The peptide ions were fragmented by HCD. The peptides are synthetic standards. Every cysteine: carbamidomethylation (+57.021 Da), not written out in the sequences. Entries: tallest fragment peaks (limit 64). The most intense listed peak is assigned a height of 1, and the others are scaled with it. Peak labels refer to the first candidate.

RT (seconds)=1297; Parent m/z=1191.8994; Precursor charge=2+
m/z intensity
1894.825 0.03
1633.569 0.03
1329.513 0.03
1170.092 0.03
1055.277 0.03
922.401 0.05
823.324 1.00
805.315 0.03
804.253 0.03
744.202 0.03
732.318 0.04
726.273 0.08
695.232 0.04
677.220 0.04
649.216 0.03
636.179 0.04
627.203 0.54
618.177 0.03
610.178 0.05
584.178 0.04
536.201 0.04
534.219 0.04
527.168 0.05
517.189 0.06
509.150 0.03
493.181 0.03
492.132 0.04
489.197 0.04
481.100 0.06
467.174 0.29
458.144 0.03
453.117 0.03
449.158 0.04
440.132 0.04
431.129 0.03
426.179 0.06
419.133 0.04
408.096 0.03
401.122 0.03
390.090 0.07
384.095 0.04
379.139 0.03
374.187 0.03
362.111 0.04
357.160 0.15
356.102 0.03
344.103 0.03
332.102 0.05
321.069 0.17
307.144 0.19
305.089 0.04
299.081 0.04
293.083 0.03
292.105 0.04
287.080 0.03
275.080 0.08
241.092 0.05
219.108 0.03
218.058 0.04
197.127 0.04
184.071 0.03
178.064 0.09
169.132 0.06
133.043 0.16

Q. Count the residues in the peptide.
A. The peptide has 22 residues.

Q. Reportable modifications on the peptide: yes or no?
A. Negative.

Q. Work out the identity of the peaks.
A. 307.144 is y2 +CK | 467.174 is y3 +C | 627.203 is y4 +C | 726.273 is y5 +V | 823.324 is y6 +P | 922.401 is y7 +V | 1633.569 is y13 | 275.080 is b3 +GGC | 332.102 is b4 +G | 419.133 is b5 +S | 636.179 is b7 +GC | 610.178 is y4-NH3 | 401.122 is b5-H2O | 458.144 is b6-H2O | 618.177 is b7-H2O | 169.132 is int VP-CO | 197.127 is int VP | 218.058 is int GC | 287.080 is int CGS-H2O | 305.089 is int CGS | 321.069 is int CC | 357.160 is int CVP | 362.111 is int GCGS | 481.100 is int CCC | 517.189 is int CCVP | 677.220 is int PVCCC | 133.043 is imm C(cam)

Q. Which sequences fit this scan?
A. GGCGSGCGGCGSSCCVPVCCCK (0.99)

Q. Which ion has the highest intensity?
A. The signal at m/z 823.324 corresponds to y6, namely the last 6 residues (PVCCCK), charge 1+.

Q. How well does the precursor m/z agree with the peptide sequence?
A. The calculated m/z comes out at 1191.9006, for an error of -1.0 ppm.

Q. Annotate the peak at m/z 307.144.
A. That peak, m/z 307.144, is y2: the last 2 residues (CK), charge 1+.